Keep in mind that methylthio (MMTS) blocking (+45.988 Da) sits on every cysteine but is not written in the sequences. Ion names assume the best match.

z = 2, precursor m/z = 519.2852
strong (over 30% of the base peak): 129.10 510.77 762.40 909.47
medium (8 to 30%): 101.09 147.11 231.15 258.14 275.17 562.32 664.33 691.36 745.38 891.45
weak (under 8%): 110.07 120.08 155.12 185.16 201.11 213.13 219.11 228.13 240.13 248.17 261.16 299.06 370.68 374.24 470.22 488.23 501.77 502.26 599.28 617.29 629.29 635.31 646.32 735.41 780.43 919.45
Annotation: [(120.08, "imm. F"), (129.10, "y1-H2O"), (147.11, "y1"), (219.11, "internal FA"), (228.13, "internal VQ"), (248.17, "a2"), (258.14, "y2-NH3"), (275.17, "y2"), (374.24, "y3"), (510.77, "parent-NH3^2+"), (562.32, "y5"), (646.32, "b6-H2O"), (664.33, "b6"), (691.36, "y6"), (745.38, "b7-H2O"), (762.40, "y7"), (891.45, "b8"), (909.47, "y8")]
Candidates, best first:
* KFAESTVQK: 0.99
PTMs: none; Molecular formula: C46H76N12O15; Calculated monoisotopic mass: 1036.5553 Da; Share of listed intensity explained: 85%; Bonds covered: 7 of 8; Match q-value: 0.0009; Measured neutral mass: 1036.556 Da; Order taken from the database: S5-T6

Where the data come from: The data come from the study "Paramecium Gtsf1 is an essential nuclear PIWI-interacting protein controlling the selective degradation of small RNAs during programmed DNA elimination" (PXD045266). Sample origin: Paramecium triaurelia. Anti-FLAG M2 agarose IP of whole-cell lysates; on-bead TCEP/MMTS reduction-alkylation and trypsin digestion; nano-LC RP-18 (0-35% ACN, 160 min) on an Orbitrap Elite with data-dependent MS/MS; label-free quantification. Conditions of this sample: strain: 51; material: whole cells; time: about 1.5 h before onset of autogamy; extract: anti-FLAG immunoprecipitation. Digestion was done with trypsin. Mass spectrometer: LTQ Orbitrap Elite.